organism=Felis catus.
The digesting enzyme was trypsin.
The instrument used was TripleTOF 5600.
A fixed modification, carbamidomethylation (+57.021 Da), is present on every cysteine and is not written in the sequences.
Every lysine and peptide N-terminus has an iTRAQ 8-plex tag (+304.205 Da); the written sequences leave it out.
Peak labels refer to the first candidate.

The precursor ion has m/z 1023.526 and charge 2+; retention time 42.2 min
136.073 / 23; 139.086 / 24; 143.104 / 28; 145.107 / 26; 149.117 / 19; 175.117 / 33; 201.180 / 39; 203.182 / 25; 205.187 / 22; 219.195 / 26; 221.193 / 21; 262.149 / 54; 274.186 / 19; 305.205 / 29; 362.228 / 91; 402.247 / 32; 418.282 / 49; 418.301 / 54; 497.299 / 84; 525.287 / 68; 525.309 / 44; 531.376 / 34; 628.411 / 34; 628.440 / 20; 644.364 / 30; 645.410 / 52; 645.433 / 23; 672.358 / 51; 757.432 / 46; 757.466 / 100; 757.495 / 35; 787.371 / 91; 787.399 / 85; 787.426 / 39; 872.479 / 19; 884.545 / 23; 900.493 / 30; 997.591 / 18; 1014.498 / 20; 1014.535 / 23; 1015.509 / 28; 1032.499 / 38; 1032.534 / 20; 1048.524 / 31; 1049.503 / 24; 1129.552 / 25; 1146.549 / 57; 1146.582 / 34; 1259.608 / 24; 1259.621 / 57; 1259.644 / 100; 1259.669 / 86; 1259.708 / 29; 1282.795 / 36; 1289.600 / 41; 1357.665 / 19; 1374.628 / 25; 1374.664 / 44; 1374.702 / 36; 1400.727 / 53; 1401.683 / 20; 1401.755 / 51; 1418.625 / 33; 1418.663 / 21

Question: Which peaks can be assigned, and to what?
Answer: {"y6": 757.466, "y10": 1259.644, "b1": 362.228, "b4": 787.399, "a2": 497.299, "y9": 1146.549, "b3": 672.358, "y11": 1374.664, "b8": 1289.600, "y8": 1032.499, "y5": 628.411, "b9": 1418.625, "y1": 175.117, "y3": 402.247, "b5": 900.493, "a3": 644.364, "y9-NH3": 1129.552, "imm Y": 136.073, "b6": 1014.535, "parent-H2O^2": 1014.498, "y11-NH3": 1357.665, "y7": 872.479, "y2": 274.186}

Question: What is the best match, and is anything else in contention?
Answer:
1. GYFDINCDEILQVR (99%)